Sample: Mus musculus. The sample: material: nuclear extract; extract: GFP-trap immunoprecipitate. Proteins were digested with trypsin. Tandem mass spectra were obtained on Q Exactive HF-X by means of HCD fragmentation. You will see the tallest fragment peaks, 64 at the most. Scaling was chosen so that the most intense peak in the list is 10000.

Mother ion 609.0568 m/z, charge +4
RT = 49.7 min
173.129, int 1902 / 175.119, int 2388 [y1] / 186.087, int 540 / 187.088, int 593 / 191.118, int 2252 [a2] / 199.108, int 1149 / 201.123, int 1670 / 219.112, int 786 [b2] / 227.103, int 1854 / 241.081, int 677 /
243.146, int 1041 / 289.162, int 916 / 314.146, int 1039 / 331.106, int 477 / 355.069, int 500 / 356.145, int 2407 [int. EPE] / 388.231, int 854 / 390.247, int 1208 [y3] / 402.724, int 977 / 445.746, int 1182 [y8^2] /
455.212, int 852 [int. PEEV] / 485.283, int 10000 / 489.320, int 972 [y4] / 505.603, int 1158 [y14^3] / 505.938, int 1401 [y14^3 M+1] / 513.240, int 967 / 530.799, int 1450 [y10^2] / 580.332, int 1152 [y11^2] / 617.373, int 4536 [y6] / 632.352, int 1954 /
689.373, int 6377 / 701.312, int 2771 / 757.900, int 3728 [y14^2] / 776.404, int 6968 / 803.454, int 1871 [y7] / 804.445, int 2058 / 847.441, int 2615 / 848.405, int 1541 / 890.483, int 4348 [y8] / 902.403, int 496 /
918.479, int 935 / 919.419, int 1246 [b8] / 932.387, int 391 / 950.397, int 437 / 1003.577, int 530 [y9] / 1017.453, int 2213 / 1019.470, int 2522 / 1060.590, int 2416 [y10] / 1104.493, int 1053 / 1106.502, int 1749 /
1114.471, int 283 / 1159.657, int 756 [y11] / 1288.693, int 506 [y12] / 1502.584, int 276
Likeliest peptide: AFKEEGQEPEEVGISWGAVSKR (confidence 0.99)
Molecular formula: C107H165N29O36 | Precursor mass error: +0.4 ppm | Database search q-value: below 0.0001